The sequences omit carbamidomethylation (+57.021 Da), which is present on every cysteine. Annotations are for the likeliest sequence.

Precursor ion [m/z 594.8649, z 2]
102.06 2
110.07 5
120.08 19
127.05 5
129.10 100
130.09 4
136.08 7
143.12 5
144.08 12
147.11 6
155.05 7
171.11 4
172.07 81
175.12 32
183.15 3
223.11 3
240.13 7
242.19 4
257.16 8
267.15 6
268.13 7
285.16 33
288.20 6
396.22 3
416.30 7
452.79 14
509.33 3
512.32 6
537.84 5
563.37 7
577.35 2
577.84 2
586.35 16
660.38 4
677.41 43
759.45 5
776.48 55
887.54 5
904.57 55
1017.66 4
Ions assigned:
175.12	y1
288.20	y2
416.30	y3
563.37	y4
677.41	y5
776.48	y6
904.57	y7
452.79	y7++
1017.66	y8
509.33	y8++
537.84	y9++
172.07	b2
285.16	b3
512.32	b5
660.38	y5-NH3
759.45	y6-NH3
887.54	y7-NH3
155.05	b2-NH3
267.15	b3-H2O
268.13	b3-NH3
396.22	b4-NH3
144.08	a2
257.16	a3
586.35	p-NH3++
143.12	int(GI-CO)
171.11	int(GI)
242.19	int(IK)
120.08	immonium F
Proposed peptide: NGIKVNFKIR, very high, 99%
Calculated monoisotopic mass: 1187.7139 Da | Precursor mass error: +1.2 ppm | Explained intensity: 76% | Bonds covered: 9 of 9 | Species: Aequorea victoria

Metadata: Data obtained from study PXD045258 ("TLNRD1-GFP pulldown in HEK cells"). In terms of species, the sample is from Homo sapiens. Experimental condition: strain: HEK293T; material: cell lysate; genotype: transient expression of GFP; treatment: GFP bait (control); medium: DMEM with 10% fetal bovine serum; extract: GFP-Trap pulldown. Digestion was done with trypsin. Fragment spectra were generated by HCD and measured on Orbitrap Fusion Lumos.